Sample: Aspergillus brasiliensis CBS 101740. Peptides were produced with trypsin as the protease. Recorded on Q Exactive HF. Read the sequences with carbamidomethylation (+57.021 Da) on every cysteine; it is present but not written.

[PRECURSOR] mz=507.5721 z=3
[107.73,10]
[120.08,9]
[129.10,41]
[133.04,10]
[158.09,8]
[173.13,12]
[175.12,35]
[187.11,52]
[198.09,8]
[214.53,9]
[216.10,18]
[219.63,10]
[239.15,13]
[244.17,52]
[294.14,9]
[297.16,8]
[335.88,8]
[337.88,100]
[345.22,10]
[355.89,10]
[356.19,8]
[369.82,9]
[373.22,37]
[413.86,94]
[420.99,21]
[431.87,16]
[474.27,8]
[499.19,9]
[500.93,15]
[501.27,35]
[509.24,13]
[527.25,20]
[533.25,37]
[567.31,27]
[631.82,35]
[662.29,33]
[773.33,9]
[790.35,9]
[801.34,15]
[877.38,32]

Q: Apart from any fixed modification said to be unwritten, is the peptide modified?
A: None.

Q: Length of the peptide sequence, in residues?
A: Length: 13 residues.

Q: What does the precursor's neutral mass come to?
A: (m/z − 1.00728) × 3 = 1519.694 Da.

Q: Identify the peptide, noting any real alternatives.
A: ETVNTVSQECPTR
Posterior probability: 99%
Not ruled out: none close

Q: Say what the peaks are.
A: 133.04 is imm. C(cam), 158.09 is y1-NH3, 175.12 is y1, 356.19 is y3-NH3, 373.22 is y3, 527.25 is b5-H2O, 533.25 is y4, 662.29 is y5, 773.33 is y6-NH3, 790.35 is y6, 877.38 is y7

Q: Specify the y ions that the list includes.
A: y1, y3, y4, y5, y6 and y7.